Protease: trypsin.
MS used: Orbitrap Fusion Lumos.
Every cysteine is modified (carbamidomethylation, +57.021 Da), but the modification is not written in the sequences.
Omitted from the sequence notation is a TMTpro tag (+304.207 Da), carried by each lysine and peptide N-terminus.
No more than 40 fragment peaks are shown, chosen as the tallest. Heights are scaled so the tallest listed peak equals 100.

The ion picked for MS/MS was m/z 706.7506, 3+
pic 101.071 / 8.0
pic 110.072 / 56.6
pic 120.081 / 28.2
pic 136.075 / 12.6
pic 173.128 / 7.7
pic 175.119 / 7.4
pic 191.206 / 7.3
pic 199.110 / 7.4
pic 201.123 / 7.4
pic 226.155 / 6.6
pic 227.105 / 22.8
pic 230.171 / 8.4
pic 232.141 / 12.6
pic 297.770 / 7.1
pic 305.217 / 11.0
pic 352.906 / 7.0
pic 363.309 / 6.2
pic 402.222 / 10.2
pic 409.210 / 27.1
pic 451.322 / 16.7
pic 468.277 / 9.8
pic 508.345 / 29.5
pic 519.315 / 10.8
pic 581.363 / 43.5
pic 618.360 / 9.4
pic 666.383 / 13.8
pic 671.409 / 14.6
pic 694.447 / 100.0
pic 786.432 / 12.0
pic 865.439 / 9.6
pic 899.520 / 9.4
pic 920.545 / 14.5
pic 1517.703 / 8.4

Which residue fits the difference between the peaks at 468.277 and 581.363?
The gap is 113.086, which matches leucine or isoleucine (L/I), residue mass 113.084.

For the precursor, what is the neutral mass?
2117.230 Da, which is the difference m/z − 1.00728 multiplied by 3.

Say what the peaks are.
451.32 y1
508.35 y2
671.41 y3
786.43 y4
899.52 y5
468.28 b1
581.36 b2
694.45 b3
920.55 b5
173.13 int VT-CO
199.11 int PE-CO
201.12 int VT
227.11 int PE
136.08 Imm-Y
305.22 cleaved tag

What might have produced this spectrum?
1. YLLPEVTVLDYGK - 99%

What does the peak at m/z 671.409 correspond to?
The peak at m/z 671.409 is the ion y3, which here means the last 3 residues (YGK), charge 1+.

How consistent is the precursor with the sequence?
Calculated m/z: 706.7496; error: +1.4 ppm.

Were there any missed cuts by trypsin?
Missed sites: 0.

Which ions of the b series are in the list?
b1, b2, b3 and b5.